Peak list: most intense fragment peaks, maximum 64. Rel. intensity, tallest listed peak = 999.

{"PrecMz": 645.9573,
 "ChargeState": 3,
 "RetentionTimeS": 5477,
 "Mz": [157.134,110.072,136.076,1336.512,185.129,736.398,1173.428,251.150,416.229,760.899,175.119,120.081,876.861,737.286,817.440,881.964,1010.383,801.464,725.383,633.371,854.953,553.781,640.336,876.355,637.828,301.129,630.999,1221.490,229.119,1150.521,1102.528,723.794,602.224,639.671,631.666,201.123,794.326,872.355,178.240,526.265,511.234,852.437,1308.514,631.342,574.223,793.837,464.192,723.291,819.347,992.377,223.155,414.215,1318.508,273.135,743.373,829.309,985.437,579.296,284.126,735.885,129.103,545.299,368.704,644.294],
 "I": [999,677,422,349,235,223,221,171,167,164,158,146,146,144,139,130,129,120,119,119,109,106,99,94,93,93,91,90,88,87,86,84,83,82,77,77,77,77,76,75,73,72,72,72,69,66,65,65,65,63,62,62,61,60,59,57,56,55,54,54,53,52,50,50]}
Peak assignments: y3 +HLF at 416.229; y4 +Y at 579.296; y9 at 1150.521; y10++ +H at 644.294; b2 +AL at 185.129; a2 at 157.134; int. YHL at 414.215; int. YYH at 464.192; H immonium at 110.072; F immonium at 120.081; Y immonium at 136.076
Best candidate: ALDSFDHGSTYYYHLF (prob. 80%)
Observed mass: 1934.850 Da

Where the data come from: Material from Moorella thermoacetica ATCC 39073 was analysed. Conditions of this sample: strain: ATCC 39073. Cleaved with trypsin. MS instrument: Orbitrap Fusion Lumos | fragmentation: HCD.